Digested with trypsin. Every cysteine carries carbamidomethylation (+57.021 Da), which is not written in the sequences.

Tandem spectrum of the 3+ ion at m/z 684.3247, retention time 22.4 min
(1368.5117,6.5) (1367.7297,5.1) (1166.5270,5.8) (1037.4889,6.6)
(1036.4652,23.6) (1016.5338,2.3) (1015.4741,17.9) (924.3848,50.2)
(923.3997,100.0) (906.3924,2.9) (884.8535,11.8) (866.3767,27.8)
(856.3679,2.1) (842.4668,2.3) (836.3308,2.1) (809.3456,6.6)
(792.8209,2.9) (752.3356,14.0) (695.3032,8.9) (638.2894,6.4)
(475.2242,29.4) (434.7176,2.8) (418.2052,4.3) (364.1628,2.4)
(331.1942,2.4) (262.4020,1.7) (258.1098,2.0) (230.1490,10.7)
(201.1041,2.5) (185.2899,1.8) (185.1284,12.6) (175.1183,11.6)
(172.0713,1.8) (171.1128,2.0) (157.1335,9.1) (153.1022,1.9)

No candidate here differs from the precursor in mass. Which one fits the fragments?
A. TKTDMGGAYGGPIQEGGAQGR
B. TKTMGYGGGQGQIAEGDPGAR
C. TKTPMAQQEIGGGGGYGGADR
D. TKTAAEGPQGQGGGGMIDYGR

Selected: C, TKTPMAQQEIGGGGGYGGADR.

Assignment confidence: 0.99
Annotated peaks:
ion	m/z
internal IG	171.1128
internal GGG	172.0713
y1	175.1183
b2	230.1490
internal QE	258.1098
b3	331.1942
y4	418.2052
b8-18^2	434.7176
y5	475.2242
y6	638.2894
y7	695.3032
y8	752.3356
y9	809.3456
y10	866.3767
y11	923.3997
b9	1015.4741
y12	1036.4652